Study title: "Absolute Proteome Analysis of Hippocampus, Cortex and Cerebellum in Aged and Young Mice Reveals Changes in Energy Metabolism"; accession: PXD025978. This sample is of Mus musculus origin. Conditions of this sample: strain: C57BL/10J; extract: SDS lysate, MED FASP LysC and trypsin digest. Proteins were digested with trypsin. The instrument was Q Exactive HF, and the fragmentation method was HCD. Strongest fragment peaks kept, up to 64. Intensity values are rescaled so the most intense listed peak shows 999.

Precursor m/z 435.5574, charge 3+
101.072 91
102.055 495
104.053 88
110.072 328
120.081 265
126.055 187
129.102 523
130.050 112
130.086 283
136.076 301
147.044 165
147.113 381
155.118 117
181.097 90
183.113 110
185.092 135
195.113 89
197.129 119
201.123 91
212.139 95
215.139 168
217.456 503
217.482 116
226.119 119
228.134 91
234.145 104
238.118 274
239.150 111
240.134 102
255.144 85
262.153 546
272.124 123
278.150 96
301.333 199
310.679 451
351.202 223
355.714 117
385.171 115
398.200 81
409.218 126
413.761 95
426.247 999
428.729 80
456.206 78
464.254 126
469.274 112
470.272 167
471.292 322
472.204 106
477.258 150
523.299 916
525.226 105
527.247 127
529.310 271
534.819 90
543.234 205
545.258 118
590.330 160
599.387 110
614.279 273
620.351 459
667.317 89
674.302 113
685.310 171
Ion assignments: y4 (426.25), y5 +P (523.30), y5(2+) (262.15), y6 +P (620.35), y6(2+) (310.68), b2 +SP (185.09), b3 +S (272.12), b5 +AE (472.20), b7 +AA (614.28), b8 +A (685.31), y2-17 (255.14), y4-17 (409.22), b6-18 (525.23), AAP internal (240.13), PSAE internal (385.17), PSAEA internal (456.21), PSAEAA internal (527.25), imm(E) (102.06)
Best candidate: SPSAEAAAPPPGPR
Confidence: 99%
Runners-up: none in contention
Chemical formula: C56H89N17O19; Calculated monoisotopic mass: 1303.6521 Da; Precursor error: -1.3 ppm; Intensity explained: 41%; From protein: G protein-regulated inducer of neurite outgrowth 1 (Gprin1, Q3UNH4); Residues: 691-704; Protein's organism: Mus musculus; Observed mass: 1303.650 Da; Order not shown by the fragments: S1-P2, A4-E5, P11-R14
Likely co-fragmented peptide: KAESEELEVQKPQVK [z=4] - y1 (147.11), y4 (471.29), b5 (545.26), y5 (599.39), b6 (674.30)